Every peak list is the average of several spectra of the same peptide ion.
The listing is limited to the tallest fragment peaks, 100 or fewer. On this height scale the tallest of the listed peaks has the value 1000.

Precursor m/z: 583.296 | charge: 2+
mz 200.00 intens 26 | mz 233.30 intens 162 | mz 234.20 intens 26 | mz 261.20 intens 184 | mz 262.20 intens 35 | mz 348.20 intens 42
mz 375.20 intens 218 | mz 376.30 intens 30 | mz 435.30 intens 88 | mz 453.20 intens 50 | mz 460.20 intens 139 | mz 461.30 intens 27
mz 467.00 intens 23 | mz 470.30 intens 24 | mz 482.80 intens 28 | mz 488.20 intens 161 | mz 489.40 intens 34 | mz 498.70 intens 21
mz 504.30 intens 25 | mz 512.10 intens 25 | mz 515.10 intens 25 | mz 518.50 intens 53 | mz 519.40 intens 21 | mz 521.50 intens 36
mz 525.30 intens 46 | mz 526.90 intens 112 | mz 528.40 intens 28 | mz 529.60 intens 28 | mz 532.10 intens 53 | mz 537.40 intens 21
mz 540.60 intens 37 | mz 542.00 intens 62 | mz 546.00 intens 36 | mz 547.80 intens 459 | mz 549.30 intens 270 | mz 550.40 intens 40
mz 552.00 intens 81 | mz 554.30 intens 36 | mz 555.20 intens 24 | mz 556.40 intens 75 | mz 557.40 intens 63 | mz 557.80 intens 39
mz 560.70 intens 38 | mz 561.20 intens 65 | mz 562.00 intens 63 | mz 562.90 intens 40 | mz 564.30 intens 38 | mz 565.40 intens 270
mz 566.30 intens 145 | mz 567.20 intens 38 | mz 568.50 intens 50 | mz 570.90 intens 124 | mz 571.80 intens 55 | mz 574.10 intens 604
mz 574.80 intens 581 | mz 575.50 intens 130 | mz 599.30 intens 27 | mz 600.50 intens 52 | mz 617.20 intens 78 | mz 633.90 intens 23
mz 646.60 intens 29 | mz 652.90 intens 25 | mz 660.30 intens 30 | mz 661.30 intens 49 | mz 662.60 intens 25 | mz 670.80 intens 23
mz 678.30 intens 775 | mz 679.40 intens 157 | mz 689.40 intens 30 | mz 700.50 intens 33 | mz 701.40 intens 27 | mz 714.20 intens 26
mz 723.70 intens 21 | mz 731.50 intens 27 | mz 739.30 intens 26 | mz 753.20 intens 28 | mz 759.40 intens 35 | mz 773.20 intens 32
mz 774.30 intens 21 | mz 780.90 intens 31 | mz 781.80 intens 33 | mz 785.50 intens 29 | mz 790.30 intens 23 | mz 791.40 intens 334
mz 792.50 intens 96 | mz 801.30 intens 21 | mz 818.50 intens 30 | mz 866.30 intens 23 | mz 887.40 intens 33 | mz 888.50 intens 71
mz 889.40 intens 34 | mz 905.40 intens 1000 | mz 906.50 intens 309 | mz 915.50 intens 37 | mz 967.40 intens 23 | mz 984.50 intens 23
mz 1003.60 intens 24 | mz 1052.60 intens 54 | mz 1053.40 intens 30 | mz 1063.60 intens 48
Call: IFNIENSNSK - near certain, 99%
Modified residues: none | Chemical formula: C50H80N14O18 | Calculated monoisotopic mass: 1164.5775 Da | Backbone bonds with an ion: 7 of 9 | Protein match: Small ribosomal subunit protein uS15m (mrps28, O13602) | Location: 182-191 | Taxon: Schizosaccharomyces pombe
Peaks accounted for: 348.20 y(3), 435.30 y(4), 549.30 y(5), 678.30 y(6), 791.40 y(7), 905.40 y(8), 526.90 y(9)^2, 261.20 b(2), 375.20 b(3), 488.20 b(4), 818.50 b(7), 660.30 y(6)-H2O, 661.30 y(6)-NH3, 887.40 y(8)-H2O, 470.30 b(4)-H2O, 599.30 b(5)-H2O, 915.50 b(8)-NH3, 233.30 a(2), 460.20 a(4), 574.10 p-H2O^2, 376.30 b(3) iso1, 489.40 b(4) iso1, 550.40 y(5) iso1, 679.40 y(6) iso1, 792.50 y(7) iso1, 906.50 y(8) iso1

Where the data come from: This one is from Schizosaccharomyces pombe. The peptide ions were fragmented by CID. Fragments were measured at unit resolution, so match them within 0.5 m/z.